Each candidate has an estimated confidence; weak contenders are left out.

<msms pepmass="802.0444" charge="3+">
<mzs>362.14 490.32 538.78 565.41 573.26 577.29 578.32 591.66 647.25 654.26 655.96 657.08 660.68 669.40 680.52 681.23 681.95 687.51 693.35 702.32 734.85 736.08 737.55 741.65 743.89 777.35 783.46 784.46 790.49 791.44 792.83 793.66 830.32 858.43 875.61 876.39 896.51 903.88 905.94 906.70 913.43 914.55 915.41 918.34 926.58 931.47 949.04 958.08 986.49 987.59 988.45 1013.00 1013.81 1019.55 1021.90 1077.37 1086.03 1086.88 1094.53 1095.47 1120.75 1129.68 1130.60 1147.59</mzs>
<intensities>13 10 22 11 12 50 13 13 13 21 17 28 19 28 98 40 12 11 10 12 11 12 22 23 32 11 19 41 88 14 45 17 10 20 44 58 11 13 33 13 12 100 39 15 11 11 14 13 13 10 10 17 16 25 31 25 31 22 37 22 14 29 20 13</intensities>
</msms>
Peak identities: {"y3": 362.14, "y4": 490.32, "y5": 577.29, "y5 M+1": 578.32, "y11²⁺": 655.96, "b11²⁺": 693.35, "y12²⁺": 737.55, "b12²⁺": 743.89, "b7": 830.32, "b8-H2O": 913.43, "b15²⁺": 914.55, "y8": 918.34, "y15²⁺": 926.58, "b8": 931.47, "b16²⁺": 958.08, "y9": 1019.55, "b17²⁺": 1021.90, "b18²⁺": 1086.03, "b9": 1094.53, "b9 M+1": 1095.47, "b19²⁺": 1129.68, "y10": 1147.59}
Call: HSITNNYTYYQTNNLSQQSK
Estimated probability: 0.99
Formula: C103H154N30O37
Monoisotopic mass: 2403.1091 Da
Precursor mass error: +0.9 ppm
Intensity explained: 34%
Source protein: DNA-directed RNA polymerase (rpoA, A0A218N9C3)
Neutral mass: 2403.111 Da
Stretches of unproven order: H1-N5, N6-Y7, N13-L15

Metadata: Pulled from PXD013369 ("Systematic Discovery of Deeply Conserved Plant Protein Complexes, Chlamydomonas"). Organism of origin: Chlamydomonas reinhardtii. Sample conditions: run type: fraction series; strain: UTEX 2337 (cell wall-less); material: whole cells; extract: nuclear extract (CelLytic PN kit); method: size exclusion fractionation (BioSep-SEC-s4000), Orbitrap Fusion; fraction: 14. Enzyme: trypsin. The fragment scans are low resolution (about ±0.5 m/z).